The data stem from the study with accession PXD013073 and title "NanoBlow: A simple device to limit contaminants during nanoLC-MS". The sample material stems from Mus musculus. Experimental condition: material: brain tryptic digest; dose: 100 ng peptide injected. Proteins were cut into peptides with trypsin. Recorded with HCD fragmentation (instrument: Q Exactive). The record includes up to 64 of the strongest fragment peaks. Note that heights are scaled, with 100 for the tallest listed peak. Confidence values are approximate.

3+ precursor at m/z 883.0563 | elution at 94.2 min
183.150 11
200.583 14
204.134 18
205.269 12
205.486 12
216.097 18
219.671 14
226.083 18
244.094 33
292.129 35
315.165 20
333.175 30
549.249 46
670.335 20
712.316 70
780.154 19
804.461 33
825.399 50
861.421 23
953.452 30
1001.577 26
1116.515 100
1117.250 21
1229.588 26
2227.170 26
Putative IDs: {"NESC[+57.0215]SVNYTTDFIYQLYSEEGK": "fairly confident, 90%"}
Mods: carbamidomethylation on C4 | Theoretical neutral mass: 2646.1432 Da | Precursor error: +1.5 ppm | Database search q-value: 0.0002 | Protein's organism: Mus musculus | Measured neutral mass: 2646.147 Da | Order not shown by the fragments: N1-E2, S3-F12, S18-E19, G21-K22
Fragment assignments:
204.134 y2
216.097 a2
226.083 b2-H2O
244.094 b2
292.129 int(YQ)
315.165 y3-H2O
333.175 y3
549.249 y5
712.316 y6
825.399 y7
953.452 y8
1116.515 y9
1229.588 y10